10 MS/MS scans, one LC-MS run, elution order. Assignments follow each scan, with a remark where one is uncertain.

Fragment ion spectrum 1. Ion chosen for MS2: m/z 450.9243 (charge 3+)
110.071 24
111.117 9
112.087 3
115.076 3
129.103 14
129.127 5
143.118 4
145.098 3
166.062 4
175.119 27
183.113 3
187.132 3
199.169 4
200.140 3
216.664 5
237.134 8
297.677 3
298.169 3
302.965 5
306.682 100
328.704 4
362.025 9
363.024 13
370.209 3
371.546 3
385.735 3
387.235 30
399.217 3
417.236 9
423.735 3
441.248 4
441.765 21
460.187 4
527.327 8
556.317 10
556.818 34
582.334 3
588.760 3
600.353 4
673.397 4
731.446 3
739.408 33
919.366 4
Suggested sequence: RKLEPDPSRPR (moderate, 70%)
Interpreted peaks:
175.12 → y1
306.68 → y5²⁺
527.33 → b4
739.41 → b6
370.21 → b6²⁺
297.68 → y5-H2O²⁺
298.17 → y5-NH3²⁺
112.09 → Imm-R-NH3

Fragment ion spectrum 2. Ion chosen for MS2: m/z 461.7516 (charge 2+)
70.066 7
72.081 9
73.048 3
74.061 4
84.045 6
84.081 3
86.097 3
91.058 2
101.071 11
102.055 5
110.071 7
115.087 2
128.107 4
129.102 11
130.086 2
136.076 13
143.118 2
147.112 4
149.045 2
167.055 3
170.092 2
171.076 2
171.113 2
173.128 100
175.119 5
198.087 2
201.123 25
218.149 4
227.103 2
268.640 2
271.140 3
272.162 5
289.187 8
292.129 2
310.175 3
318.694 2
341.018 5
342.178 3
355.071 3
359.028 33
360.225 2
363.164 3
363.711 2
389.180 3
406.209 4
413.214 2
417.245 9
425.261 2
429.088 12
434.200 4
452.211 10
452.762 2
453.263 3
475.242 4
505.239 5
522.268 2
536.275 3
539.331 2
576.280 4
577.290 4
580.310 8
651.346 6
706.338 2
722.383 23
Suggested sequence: TVAAYGAAAK (very high, 99%)
Modified residues: none; Order not shown by the fragments: T1-V2
Interpreted peaks:
147.11 → y1
218.15 → y2
289.19 → y3
360.23 → y4
417.25 → y5
580.31 → y6
651.35 → y7
722.38 → y8
201.12 → b2
272.16 → b3
129.10 → y1-H2O
130.09 → y1-NH3
74.06 → a1
173.13 → a2
143.12 → int VA-CO
171.11 → int VA
271.14 → int GAAA
292.13 → int AYG
363.16 → int AAYG
72.08 → Imm-V
84.08 → Imm-K-NH3
136.08 → Imm-Y

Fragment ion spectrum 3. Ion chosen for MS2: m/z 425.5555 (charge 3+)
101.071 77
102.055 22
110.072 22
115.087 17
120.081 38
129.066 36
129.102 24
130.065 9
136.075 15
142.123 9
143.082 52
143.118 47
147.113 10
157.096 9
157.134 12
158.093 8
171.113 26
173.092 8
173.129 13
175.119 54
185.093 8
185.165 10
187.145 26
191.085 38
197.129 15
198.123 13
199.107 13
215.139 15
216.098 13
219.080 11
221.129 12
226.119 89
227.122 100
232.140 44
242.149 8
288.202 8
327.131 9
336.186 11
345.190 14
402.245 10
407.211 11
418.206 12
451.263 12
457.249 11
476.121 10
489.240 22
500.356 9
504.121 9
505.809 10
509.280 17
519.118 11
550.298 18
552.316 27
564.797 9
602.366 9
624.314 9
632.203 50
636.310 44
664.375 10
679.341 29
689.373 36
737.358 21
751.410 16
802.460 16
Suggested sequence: GAESQIHTYLR (very high, 99%)
Modified residues: none; Order not shown by the fragments: G1-A2, S4-Q5
Interpreted peaks:
175.12 → y1
288.20 → y2
451.26 → y3
552.32 → y4
689.37 → y5
345.19 → y5²⁺
802.46 → y6
509.28 → y8²⁺
129.07 → b2
158.09 → y1-NH3
336.19 → y5-H2O²⁺
457.25 → y7-NH3²⁺
564.80 → y9-H2O²⁺
327.13 → b4-H2O
101.07 → a2
102.06 → Imm-E
110.07 → Imm-H
136.08 → Imm-Y

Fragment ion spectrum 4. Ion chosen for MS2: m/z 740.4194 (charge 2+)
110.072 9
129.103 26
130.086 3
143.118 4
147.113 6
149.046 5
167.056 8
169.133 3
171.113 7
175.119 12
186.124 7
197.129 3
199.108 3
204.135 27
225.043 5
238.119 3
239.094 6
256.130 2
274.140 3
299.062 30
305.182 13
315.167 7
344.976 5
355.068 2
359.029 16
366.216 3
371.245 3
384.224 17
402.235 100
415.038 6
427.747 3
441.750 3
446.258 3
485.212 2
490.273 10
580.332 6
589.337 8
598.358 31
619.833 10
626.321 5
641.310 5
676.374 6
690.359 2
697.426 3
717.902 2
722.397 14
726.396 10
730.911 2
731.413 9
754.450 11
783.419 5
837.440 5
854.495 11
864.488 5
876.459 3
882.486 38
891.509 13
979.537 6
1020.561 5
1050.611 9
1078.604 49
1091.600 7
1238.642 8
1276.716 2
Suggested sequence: KLFAEHGVPVPTGK (very high, 99%)
Modified residues: none; Order not shown by the fragments: none
Interpreted peaks:
147.11 → y1
204.14 → y2
305.18 → y3
402.24 → y4
598.36 → y6
697.43 → y7
754.45 → y8
891.51 → y9
446.26 → y9²⁺
1020.56 → y10
1091.60 → y11
619.83 → y12²⁺
676.37 → y13²⁺
589.34 → b5
726.40 → b6
783.42 → b7
882.49 → b8
441.75 → b8²⁺
979.54 → b9
490.27 → b9²⁺
1078.60 → b10
1276.72 → b12
129.10 → y1-H2O
130.09 → y1-NH3
186.12 → y2-H2O
384.22 → y4-H2O
371.25 → b3-H2O
854.50 → a8
1050.61 → a10
731.41 → precursor-H2O²⁺
169.13 → int VP-CO
171.11 → int PT-CO
197.13 → int VP
199.11 → int PT
238.12 → int PTG-H2O
256.13 → int PTG
110.07 → Imm-H

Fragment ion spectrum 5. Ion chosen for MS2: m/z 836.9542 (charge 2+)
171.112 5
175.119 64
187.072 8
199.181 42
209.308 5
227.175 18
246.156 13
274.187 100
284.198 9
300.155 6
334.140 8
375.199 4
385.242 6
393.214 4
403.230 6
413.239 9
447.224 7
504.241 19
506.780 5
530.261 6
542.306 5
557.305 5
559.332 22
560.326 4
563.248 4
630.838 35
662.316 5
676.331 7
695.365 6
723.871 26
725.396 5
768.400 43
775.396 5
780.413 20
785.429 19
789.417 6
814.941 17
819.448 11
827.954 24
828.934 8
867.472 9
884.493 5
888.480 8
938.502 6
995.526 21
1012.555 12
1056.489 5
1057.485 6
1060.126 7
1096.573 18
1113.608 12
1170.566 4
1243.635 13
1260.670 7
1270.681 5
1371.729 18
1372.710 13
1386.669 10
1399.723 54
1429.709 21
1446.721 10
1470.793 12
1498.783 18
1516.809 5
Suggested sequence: IIGEFTGAVPEREVR (very high, 99%)
Modified residues: none; Order not shown by the fragments: G7-A8, P10-E11
Interpreted peaks:
175.12 → y1
274.19 → y2
403.23 → y3
559.33 → y4
785.43 → y6
884.49 → y7
1012.56 → y9
506.78 → y9²⁺
1113.61 → y10
557.31 → y10²⁺
1260.67 → y11
630.84 → y11²⁺
695.37 → y12²⁺
723.87 → y13²⁺
780.41 → y14²⁺
227.18 → b2
284.20 → b3
413.24 → b4
789.42 → b8
888.48 → b9
1270.68 → b12
1399.72 → b13
1498.78 → b14
768.40 → y6-NH3
867.47 → y7-NH3
938.50 → y8-NH3
995.53 → y9-NH3
1243.64 → y11-NH3
1429.71 → y13-NH3
1096.57 → b11-H2O
199.18 → a2
385.24 → a4
1371.73 → a13
1470.79 → a14
827.95 → precursor-H2O²⁺
171.11 → int IG
187.07 → int GE
300.16 → int IGE
334.14 → int GEF
447.22 → int IGEF

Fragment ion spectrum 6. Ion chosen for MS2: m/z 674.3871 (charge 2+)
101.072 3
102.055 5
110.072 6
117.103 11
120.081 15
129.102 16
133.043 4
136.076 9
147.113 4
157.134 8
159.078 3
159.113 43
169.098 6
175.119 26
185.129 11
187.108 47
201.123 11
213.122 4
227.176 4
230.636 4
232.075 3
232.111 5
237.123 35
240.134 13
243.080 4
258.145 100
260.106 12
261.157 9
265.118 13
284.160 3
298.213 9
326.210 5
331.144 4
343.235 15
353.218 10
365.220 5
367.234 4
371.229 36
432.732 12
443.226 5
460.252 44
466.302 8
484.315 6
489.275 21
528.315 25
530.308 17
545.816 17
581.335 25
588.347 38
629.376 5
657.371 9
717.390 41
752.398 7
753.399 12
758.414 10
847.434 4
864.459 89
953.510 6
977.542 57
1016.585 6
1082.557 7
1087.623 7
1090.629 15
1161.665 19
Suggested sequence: SVALLFEKPSTR (very high, 99%)
Modified residues: none; Order not shown by the fragments: S1-V2, P9-T11
Interpreted peaks:
175.12 → y1
460.25 → y4
588.35 → y5
717.39 → y6
864.46 → y7
432.73 → y7²⁺
977.54 → y8
489.28 → y8²⁺
1090.63 → y9
545.82 → y9²⁺
1161.67 → y10
581.34 → y10²⁺
187.11 → b2
258.15 → b3
371.23 → b4
484.32 → b5
443.23 → y4-NH3
847.43 → y7-NH3
169.10 → b2-H2O
240.13 → b3-H2O
353.22 → b4-H2O
466.30 → b5-H2O
159.11 → a2
343.24 → a4
157.13 → int AL-CO
185.13 → int AL
227.18 → int LL
298.21 → int ALL
102.06 → Imm-E
120.08 → Imm-F

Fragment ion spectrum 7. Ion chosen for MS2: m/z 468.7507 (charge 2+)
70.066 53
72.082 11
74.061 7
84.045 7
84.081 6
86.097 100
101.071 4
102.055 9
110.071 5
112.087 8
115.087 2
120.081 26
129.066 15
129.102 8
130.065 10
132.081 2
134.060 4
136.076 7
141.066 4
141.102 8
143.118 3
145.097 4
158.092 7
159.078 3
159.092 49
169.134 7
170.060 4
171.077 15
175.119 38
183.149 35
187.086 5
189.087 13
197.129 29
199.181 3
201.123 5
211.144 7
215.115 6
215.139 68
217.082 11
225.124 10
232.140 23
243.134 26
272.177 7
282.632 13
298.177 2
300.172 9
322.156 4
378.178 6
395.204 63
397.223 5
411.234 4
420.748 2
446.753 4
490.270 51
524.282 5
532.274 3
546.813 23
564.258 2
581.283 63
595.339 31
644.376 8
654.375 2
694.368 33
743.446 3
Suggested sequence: ELLWYGR (very high, 99%)
Modified residues: none; Order not shown by the fragments: E1-L2
Interpreted peaks:
175.12 → y1
232.14 → y2
395.20 → y3
581.28 → y4
694.37 → y5
243.13 → b2
158.09 → y1-NH3
215.12 → y2-NH3
378.18 → y3-NH3
564.26 → y4-NH3
282.63 → y4-NH3²⁺
225.12 → b2-H2O
524.28 → b4-H2O
102.06 → a1
215.14 → a2
272.18 → int LW-CO
300.17 → int LW
84.05 → Imm-E-H2O
86.10 → Imm-L/I
112.09 → Imm-R-NH3
136.08 → Imm-Y
159.09 → Imm-W

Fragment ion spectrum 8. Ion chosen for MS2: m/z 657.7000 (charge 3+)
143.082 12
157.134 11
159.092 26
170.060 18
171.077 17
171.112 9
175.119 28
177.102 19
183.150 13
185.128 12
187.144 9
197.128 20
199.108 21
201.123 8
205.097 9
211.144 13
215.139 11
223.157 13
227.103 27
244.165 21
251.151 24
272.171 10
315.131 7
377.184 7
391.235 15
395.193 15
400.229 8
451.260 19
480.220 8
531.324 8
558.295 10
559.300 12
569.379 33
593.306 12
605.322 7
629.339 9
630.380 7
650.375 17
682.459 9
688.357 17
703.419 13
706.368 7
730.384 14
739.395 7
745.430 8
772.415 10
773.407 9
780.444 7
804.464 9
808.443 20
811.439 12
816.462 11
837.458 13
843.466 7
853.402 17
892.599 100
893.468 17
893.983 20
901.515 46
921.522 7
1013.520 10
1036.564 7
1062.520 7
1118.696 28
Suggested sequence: HLPAWTM[Oxidation]PEPLLPIAIR (very high, 99%)
Modified residues: oxidation on M7; Order not shown by the fragments: H1-L2, P3-W5, P8-E9, P10-L11, P13-I16
Interpreted peaks:
175.12 → y1
569.38 → y5
682.46 → y6
892.60 → y8
1118.70 → y10
251.15 → b2
605.32 → b5
706.37 → b6
853.40 → b7
688.36 → b6-H2O
223.16 → a2
159.09 → Imm-W

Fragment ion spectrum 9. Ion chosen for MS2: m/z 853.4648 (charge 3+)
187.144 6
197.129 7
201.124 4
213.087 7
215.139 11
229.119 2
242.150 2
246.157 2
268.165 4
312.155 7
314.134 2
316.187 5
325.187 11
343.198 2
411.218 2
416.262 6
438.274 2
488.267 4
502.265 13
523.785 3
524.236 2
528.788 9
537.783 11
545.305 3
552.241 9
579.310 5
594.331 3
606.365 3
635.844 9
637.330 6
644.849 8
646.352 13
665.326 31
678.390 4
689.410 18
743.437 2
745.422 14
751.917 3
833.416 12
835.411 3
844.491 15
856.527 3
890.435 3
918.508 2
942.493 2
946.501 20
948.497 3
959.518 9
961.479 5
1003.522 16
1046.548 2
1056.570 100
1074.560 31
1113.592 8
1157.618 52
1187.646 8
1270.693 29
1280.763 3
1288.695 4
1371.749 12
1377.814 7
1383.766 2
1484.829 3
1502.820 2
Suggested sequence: DLADHLPAIGALTITPDVVTEAVAR (very high, 99%)
Modified residues: none; Order not shown by the fragments: D1-L2, A3-H5, P7-A8, A22-V23, A24-R25
Interpreted peaks:
246.16 → y2
416.26 → y4
545.31 → y5
646.35 → y6
745.42 → y7
844.49 → y8
959.52 → y9
1056.57 → y10
528.79 → y10²⁺
1157.62 → y11
579.31 → y11²⁺
1270.69 → y12
1371.75 → y13
1484.83 → y14
229.12 → b2
552.24 → b5
665.33 → b6
833.42 → b8
946.50 → b9
1003.52 → b10
502.27 → b10²⁺
1074.56 → b11
537.78 → b11²⁺
1187.65 → b12
594.33 → b12²⁺
1288.70 → b13
644.85 → b13²⁺
1502.82 → b15
751.92 → b15²⁺
942.49 → y9-NH3
1383.77 → b14-H2O
201.12 → a2
637.33 → a6
918.51 → a9
187.14 → int LT-CO
197.13 → int LT-H2O
213.09 → int PD
215.14 → int LT
242.15 → int AIG
312.16 → int PDV
314.13 → int TPD
316.19 → int TIT
343.20 → int GALT
Likely interfering peptide: VTQPPDLVLAEALLAR (2+, m/z 853.50): y7 743.44, y8 856.53, y12 1280.76, y13 1377.81

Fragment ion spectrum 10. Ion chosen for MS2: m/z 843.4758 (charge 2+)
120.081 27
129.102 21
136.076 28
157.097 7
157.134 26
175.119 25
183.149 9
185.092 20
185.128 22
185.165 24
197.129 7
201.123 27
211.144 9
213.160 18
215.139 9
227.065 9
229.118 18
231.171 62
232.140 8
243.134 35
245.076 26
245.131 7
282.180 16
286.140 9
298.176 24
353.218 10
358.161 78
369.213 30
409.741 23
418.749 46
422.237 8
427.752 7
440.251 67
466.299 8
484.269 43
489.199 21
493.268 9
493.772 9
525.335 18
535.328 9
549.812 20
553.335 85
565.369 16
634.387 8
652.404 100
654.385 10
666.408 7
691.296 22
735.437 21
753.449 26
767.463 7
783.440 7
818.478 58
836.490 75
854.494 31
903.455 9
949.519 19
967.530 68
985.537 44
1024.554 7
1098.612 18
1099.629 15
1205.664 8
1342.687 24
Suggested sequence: SPIAALVTTMLEDLVL (very high, 99%)
Modified residues: none; Order not shown by the fragments: S1-P2, E12-D13, V15-L16
Interpreted peaks:
231.17 → y2
185.09 → b2
298.18 → b3
369.21 → b4
440.25 → b5
553.34 → b6
652.40 → b7
753.45 → b8
854.49 → b9
985.54 → b10
1098.61 → b11
1342.69 → b13
213.16 → y2-H2O
422.24 → b5-H2O
535.33 → b6-H2O
634.39 → b7-H2O
735.44 → b8-H2O
836.49 → b9-H2O
967.53 → b10-H2O
157.10 → a2
525.34 → a6
157.13 → int IA-CO
183.15 → int PI-CO
185.13 → int IA
201.12 → int VT
211.14 → int PI
215.14 → int LE-CO
227.07 → int ED-H2O
229.12 → int DL
243.13 → int LE
245.08 → int ED
245.13 → int ML
282.18 → int PIA
353.22 → int PIAA
358.16 → int LED
466.30 → int PIAAL
489.20 → int MLED
565.37 → int PIAALV

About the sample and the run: organism=Frankia alni ACN14a. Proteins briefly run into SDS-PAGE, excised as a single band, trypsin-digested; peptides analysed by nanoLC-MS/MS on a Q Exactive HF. Recorded for this sample: strain: ACN14a. Protein digestion was performed with trypsin.